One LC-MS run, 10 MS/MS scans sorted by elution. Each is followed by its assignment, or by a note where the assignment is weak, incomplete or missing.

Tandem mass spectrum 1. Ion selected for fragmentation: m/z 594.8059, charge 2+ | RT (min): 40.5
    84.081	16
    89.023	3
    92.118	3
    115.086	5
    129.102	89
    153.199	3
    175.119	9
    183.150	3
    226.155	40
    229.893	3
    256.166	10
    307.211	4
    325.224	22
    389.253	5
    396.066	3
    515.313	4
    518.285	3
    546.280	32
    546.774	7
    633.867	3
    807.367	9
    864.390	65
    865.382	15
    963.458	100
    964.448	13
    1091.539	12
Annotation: no ion series assigned
Putative peptide: no confident match

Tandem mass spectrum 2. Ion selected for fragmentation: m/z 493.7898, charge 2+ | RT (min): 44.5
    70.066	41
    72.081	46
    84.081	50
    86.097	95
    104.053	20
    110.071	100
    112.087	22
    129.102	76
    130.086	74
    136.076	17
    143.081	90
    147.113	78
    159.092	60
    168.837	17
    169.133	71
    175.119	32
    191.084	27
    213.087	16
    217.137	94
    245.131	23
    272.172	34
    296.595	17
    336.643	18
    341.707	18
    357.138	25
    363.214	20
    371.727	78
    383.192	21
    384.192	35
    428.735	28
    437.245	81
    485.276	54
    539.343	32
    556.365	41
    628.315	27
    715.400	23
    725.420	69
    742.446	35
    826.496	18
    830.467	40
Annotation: 86.097 = imm. L/I; 217.137 = a2; 437.245 = y6(2+); 371.727 = y5(2+); 725.420 = y5-17; 159.092 = imm. W; 485.276 = precursor-17(2+); 84.081 = imm. K-17; 556.365 = y4; 70.066 = imm. P; 742.446 = y5; 272.172 = y2; 539.343 = y4-17; 175.119 = y1; 428.735 = y6-17(2+); 715.400 = b5; 245.131 = b2; 112.087 = imm. R-17; 363.214 = y5-17(2+); 104.053 = imm. M
Putative peptide: LMWKRPR (fair)

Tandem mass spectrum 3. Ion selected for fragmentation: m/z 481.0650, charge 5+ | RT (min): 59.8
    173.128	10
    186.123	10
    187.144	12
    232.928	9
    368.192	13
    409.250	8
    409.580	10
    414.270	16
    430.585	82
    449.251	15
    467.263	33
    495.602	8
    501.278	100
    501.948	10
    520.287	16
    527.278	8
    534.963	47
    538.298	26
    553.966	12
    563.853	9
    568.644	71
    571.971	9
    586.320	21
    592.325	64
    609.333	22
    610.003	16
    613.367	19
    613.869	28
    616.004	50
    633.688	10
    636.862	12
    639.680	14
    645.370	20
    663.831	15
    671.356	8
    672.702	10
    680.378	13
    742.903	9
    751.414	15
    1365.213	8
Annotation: no ion series assigned
Putative peptide: no confident match

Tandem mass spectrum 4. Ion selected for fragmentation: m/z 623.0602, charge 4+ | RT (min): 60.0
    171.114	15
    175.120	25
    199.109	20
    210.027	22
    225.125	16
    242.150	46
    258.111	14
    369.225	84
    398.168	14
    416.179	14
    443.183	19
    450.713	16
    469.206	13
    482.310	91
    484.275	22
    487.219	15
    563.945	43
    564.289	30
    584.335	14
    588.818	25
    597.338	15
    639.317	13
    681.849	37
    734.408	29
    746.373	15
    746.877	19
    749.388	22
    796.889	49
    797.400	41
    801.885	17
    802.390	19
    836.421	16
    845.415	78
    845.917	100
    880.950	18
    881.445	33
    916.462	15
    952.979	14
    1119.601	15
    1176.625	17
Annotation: no ion series assigned
Putative peptide: no confident match

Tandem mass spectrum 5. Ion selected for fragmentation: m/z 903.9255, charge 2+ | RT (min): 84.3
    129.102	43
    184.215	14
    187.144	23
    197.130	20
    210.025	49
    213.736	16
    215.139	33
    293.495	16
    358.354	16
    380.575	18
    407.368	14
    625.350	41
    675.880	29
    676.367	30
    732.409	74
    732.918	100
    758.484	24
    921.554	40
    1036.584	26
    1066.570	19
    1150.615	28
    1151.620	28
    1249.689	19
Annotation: no ion series assigned
Putative peptide: not identified

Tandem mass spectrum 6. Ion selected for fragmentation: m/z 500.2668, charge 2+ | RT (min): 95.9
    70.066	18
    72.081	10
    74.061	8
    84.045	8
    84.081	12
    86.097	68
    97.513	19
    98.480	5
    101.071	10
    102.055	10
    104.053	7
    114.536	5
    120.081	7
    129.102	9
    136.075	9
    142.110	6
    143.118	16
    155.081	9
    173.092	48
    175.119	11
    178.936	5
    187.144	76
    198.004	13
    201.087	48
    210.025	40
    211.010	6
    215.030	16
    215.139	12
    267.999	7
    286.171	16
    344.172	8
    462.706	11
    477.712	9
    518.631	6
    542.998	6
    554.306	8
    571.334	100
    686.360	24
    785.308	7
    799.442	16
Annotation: 571.334 = y4; 86.097 = imm. L/I; 173.092 = a2; 201.087 = b2; 686.360 = y5; 70.066 = imm. P; 286.171 = y4(2+); 799.442 = y6; 175.119 = y1; 102.055 = imm. E; 554.306 = y4-17; 344.172 = y2-17; 84.045 = imm. E-18
Putative peptide: AEIDPIWR (fair)

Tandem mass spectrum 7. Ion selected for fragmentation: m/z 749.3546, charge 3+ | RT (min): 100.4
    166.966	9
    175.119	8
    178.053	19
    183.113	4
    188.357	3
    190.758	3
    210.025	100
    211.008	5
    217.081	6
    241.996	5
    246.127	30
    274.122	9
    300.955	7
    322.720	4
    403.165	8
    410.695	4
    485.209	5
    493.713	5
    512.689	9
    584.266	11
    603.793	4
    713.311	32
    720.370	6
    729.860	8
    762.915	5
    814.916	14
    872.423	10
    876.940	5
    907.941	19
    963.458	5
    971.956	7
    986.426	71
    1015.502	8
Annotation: 907.941 = y15(2+); 814.916 = y13(2+); 872.423 = y14(2+); 175.119 = y1; 729.860 = y11(2+); 1015.502 = y17(2+); 217.081 = b2; 963.458 = y16-17(2+)
Putative peptide: TDSQADAVTVYENQMYVRR (good)
Mods: none | Error: -0.6 ppm

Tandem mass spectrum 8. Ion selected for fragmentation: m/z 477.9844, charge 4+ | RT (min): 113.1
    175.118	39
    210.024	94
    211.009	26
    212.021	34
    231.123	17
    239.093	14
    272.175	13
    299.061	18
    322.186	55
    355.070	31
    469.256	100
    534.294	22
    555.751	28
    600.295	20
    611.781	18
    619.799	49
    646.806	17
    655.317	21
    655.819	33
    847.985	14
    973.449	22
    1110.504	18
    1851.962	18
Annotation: 469.256 = y3; 322.186 = y2; 619.799 = b10(2+); 175.118 = y1; 655.317 = b11(2+); 600.295 = y4; 646.806 = b11-17(2+)
Putative peptide: KHVNDERIMDAMFFR (good)
Mods: none | Error: -2.6 ppm

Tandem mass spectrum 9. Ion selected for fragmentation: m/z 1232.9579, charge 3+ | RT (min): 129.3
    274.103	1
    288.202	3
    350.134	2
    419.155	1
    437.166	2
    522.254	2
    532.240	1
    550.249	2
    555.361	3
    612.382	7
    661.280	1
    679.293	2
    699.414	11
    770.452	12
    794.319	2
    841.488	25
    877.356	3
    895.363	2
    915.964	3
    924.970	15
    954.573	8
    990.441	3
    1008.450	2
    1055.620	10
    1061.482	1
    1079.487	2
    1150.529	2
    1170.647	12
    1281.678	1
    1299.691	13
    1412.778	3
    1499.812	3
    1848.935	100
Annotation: no ion series assigned
Putative peptide: none found

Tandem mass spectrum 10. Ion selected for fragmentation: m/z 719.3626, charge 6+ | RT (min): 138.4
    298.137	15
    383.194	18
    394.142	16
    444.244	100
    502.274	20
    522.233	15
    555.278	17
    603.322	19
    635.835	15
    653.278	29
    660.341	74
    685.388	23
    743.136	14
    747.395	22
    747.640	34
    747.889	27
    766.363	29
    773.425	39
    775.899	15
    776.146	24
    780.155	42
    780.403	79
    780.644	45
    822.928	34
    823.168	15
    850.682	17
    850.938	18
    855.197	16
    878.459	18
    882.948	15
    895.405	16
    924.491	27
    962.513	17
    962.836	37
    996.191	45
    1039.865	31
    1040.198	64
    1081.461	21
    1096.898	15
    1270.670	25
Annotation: no ion series assigned
Putative peptide: no confident match

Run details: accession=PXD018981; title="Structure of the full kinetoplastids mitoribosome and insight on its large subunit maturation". The study's record names Leishmania tarentolae and Trypanosoma cruzi cruzi. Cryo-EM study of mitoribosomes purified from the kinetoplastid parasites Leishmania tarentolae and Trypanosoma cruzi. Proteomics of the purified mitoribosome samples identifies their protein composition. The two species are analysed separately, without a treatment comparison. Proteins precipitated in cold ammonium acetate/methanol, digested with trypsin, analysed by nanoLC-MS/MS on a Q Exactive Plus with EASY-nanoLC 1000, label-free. Enzyme used for proteolysis: trypsin.